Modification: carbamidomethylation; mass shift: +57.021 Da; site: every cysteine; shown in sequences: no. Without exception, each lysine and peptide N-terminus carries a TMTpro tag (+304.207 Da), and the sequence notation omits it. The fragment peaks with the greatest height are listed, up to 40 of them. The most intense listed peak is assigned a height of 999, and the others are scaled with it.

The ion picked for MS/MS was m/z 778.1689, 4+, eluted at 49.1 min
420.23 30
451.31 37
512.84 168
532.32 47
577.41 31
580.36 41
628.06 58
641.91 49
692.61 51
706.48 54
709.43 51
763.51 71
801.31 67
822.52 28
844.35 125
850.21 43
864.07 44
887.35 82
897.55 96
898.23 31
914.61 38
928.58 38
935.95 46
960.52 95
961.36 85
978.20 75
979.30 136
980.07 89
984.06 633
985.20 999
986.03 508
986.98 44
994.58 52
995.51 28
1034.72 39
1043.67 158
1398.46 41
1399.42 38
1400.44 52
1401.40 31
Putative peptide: DKGDEEEEGEEKLEEK
Estimated confidence: 0.99
PTMs: only the fixed ones
Elemental formula: C108[13C]28H221N23[15N]8O49
Calculated monoisotopic mass: 3108.6457 Da
Error: +0.3 ppm
Share of listed intensity explained: 30%
Cleavages seen: 11 of 15
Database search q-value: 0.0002
Protein match: Calnexin (CANX, P27824)
Observed mass: 3108.646 Da
Stretches of unproven order: K2-D4, E8-E10
Labelled peaks: 420.23 [b1] | 451.31 [y1] | 512.84 [b4++] | 577.41 [b5++] | 580.36 [y2] | 628.06 [y5++] | 641.91 [b6++] | 706.48 [b7++] | 709.43 [y3] | 822.52 [y4] | 844.35 [b14+++] | 850.21 [y9++] | 864.07 [b10++] | 887.35 [b15+++] | 897.55 [y15+++] | 914.61 [y10++] | 928.58 [b11++] | 979.30 [y11++] | 1034.72 [y12-H2O++] | 1043.67 [y12++]

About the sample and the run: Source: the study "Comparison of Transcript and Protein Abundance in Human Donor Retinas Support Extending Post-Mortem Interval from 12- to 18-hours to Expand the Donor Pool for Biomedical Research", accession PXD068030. The biological material was derived from Homo sapiens. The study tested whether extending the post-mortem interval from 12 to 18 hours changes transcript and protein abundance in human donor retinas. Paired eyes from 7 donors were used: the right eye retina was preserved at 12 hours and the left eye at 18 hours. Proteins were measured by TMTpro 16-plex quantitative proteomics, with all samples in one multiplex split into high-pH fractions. Sample conditions: material: retina (macular punch inferior to fovea); mixed in multiplex: post-mortem interval 12 h and 18 h, 7 donors; fraction: high pH fraction 21% acetonitrile. enzyme=trypsin. MS/MS on Orbitrap Eclipse, fragmentation by CID. Low-resolution MS/MS; allow 0.5 m/z on fragment masses.